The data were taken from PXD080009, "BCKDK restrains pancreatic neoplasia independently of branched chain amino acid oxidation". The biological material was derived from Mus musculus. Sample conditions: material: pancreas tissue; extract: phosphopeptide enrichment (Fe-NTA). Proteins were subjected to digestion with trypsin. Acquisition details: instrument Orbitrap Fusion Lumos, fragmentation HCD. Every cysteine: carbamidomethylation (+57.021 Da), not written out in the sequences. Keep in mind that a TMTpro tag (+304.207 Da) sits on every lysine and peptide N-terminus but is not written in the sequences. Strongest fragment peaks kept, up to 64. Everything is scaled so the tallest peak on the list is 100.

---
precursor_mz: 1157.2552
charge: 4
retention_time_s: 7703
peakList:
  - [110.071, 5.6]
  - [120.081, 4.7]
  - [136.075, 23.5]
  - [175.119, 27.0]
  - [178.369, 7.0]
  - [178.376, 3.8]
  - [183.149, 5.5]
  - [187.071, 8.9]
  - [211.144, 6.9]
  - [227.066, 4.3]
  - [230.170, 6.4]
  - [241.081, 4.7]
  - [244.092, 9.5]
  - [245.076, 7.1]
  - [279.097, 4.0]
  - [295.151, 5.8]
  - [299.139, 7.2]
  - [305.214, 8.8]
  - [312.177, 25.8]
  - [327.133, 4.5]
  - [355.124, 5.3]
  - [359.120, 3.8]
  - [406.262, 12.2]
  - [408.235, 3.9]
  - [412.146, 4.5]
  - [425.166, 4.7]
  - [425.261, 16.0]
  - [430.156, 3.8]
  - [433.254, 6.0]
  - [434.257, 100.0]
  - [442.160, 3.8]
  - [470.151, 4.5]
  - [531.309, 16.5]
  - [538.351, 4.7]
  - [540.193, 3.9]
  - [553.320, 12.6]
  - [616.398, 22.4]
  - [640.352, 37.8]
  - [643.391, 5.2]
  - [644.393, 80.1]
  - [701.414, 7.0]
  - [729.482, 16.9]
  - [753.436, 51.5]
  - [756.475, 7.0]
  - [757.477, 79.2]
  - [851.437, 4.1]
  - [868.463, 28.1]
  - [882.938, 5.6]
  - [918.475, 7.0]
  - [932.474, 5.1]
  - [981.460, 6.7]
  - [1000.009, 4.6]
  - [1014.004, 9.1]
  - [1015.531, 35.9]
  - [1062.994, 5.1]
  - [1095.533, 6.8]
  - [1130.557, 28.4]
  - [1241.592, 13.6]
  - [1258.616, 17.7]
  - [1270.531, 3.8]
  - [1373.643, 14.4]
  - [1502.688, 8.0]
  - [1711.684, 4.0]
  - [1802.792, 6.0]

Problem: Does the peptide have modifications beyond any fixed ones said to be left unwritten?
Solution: Yes, specifically phosphorylation on T10.

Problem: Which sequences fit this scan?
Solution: EPLLPPDDDT(+79.97)RDNVYYYDEEGGGEEDQDFDLSQLHR [99%]

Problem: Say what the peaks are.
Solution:
434.26 → b1+
644.39 → b3+
757.48 → b4+
753.44 → y6+
640.35 → y5+
1015.53 → y8+
1130.56 → y9+
868.46 → y7+
175.12 → y1+
312.18 → y2+
136.08 → immonium Y
616.40 → a3+
1258.62 → y10+
729.48 → a4+
531.31 → b2+
425.26 → y3+
1373.64 → y11+
1241.59 → y10-NH3+
553.32 → y4+
406.26 → a1+
244.09 → internal-DQ
1014.00 → b15-H3PO4++
187.07 → internal-EG
305.21 → intact tag
1502.69 → y12+
299.14 → internal-YY-CO
245.08 → internal-DE
211.14 → internal-PL
1095.53 → b16-H3PO4++
981.46 → b14++
1802.79 → y16+
295.15 → y2-NH3+
882.94 → b13-H3PO4++
110.07 → immonium H
183.15 → internal-PL-CO
932.47 → b14-H3PO4++
1062.99 → b15++
120.08 → immonium F
425.17 → internal-PPDD
327.13 → internal-YY
227.07 → internal-DE-H2O
851.44 → y7-NH3+
279.10 → internal-YD
408.24 → y3-NH3+
540.19 → internal-PPDDD
442.16 → internal-YYD
359.12 → internal-DQD

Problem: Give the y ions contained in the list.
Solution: y1, y2, y3, y4, y5, y6, y7, y8, y9, y10, y11, y12 and y16.

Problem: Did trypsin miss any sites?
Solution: 1 (after R11).

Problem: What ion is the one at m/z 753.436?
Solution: For m/z 753.436, the assignment is y6+: the last 6 residues (LSQLHR), charge 1+.